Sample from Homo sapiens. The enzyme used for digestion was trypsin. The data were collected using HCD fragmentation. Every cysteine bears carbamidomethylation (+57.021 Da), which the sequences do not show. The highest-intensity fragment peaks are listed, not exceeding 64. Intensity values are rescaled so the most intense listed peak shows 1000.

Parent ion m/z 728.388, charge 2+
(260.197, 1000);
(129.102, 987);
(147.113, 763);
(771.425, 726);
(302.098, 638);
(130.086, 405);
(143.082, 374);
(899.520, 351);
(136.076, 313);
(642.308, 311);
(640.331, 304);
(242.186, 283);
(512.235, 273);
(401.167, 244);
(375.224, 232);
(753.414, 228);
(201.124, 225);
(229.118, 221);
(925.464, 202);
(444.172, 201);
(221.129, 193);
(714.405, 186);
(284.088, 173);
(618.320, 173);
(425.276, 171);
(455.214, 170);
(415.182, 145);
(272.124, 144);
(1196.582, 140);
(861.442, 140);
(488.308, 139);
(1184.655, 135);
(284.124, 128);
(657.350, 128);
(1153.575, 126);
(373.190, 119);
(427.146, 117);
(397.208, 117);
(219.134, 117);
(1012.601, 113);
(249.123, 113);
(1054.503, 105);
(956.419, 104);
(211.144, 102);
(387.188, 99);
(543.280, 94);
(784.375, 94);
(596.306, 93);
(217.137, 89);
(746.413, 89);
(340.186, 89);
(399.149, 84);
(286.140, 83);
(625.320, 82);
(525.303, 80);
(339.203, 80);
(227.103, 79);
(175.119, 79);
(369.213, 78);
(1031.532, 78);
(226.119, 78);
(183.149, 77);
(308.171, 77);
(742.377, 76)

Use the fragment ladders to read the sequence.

The precursor sits at m/z 728.388 with charge 2+, so the neutral mass is 1454.761 Da.

For the y series, read from the C-terminus and start from water plus a proton (19.018):
y1 147.113: +128.095 = K
y2 260.197: +113.084 = L/I
y3 375.224: +115.027 = D
y4 488.308: +113.084 = L/I
y6 714.405: +226.097 = a gap (could be E + P, in either order)
y7 771.425: +57.020 = G
y8 899.520: +128.095 = K
y9 1012.601: +113.081 = L/I
y11 1184.655: +172.054 = a gap (could be D + G, in either order)
Gap between the last y ion and the whole peptide (MH+): 271.11 = a gap (could be D + R, in either order)

b ladder from the N-terminus, baseline proton = 1.007:
b(n) 143.082: +142.075 = a mass that would fit A + A
b(n) 272.124: +129.042 = E
b(n) 444.172: +172.048 = a gap (could be D + G, in either order)
b(n) 742.377: +298.205 = a gap, left open
b(n) 1196.582: +454.205 = a gap, left open
Taking water and the last b ion from MH+ leaves 241.18 = a gap (could be K + L/I, in either order)

Putting the steps together: [142.075 Da]E[172.048 Da]LKG[226.097 Da]LDLK. This is not a full sequence. L stands for leucine or isoleucine, which have the same mass.

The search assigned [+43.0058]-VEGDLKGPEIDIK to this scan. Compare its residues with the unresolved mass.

The gap of 142.075 is [+43.0058]-V, calculated 142.074.
The gap of 172.048 is GD, calculated 172.048.
The gap of 226.097 is PE, calculated 226.095.
The peptide's calculated mass is 1454.762 Da.

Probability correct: 0.99
Peak annotations: 260.197 is y2; 129.102 is y1-H2O; 147.113 is y1; 771.425 is y7; 302.098 is int EGD; 130.086 is y1-NH3; 143.082 is b1; 899.520 is y8; 242.186 is y2-H2O; 375.224 is y3; 753.414 is y7-H2O; 201.124 is int DL-CO; 229.118 is int DL; 444.172 is b4; 714.405 is y6; 284.088 is int EGD-H2O; 455.214 is int PEID; 415.182 is int EGDL; 272.124 is b2; 1196.582 is b11; 488.308 is y4; 1184.655 is y11; 284.124 is int GPE; 657.350 is y12++; 397.208 is int GPEI; 1012.601 is y9; 340.186 is int PEI; 286.140 is int GDL; 227.103 is int PE; 742.377 is b7